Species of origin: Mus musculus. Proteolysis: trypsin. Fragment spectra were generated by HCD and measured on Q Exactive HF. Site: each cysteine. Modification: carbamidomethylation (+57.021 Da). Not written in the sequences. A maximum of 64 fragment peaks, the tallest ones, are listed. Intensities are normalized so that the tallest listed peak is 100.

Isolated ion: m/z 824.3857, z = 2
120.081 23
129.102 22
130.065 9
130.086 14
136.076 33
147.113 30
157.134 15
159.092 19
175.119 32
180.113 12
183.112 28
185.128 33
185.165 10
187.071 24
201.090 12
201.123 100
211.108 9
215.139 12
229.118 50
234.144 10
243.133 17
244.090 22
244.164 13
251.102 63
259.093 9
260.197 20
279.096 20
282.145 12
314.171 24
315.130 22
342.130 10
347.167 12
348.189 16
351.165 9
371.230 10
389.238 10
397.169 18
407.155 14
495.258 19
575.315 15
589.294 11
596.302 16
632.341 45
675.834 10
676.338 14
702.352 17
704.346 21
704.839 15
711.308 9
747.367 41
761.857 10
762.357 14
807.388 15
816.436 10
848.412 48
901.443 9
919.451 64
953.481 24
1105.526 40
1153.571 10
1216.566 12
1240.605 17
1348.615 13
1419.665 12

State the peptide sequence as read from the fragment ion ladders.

Precursor: m/z 824.3857; charge: 2+; neutral mass: 1646.757 Da.

Reading from the C-terminal end, the y series starts at water plus a proton (19.018):
y1 147.113: +128.095 = K
y2 260.197: +113.084 = L/I
y3 389.238: +129.041 = E
y4 575.315: +186.077 = W
y5 632.341: +57.026 = G
y6 747.367: +115.026 = D
y7 848.412: +101.045 = T
y8 919.451: +71.039 = A
y9 1105.526: +186.075 = W
y11 1348.615: +243.089 = perhaps D + Q, or E + N, or G + W (order unknown)
y12 1419.665: +71.050 = A
MH+ - last y ion: 228.10 = perhaps D + L/I, or E + V, or M + P, or N + N (order unknown)

From these steps alone: <gap 228.10>A<gap 243.089>WATDGWELK. Any L could be I.

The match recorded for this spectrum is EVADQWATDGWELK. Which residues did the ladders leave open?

Gap 228.10 -> EV (228.111)
Gap 243.089 -> DQ (243.086)
The peptide's calculated mass is 1646.758 Da.

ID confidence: high
Fragment annotation:
129.102: y1-H2O+
130.086: y1-NH3+
147.113: y1+
159.092: imm W
187.071: internal-AD
201.123: a2+
211.108: b2-H2O+
215.139: internal-EL-CO
229.118: b2+
243.133: internal-EL
244.090: internal-DQ
260.197: y2+
282.145: b3-H2O+
315.130: internal-ADQ
371.230: y3-H2O+
389.238: y3+
397.169: b4-H2O+
575.315: y4+
632.341: y5+
711.308: b6-H2O+
747.367: y6+
848.412: y7+
901.443: y8-H2O+
919.451: y8+
1105.526: y9+
1216.566: y10-NH3+
1348.615: y11+
1419.665: y12+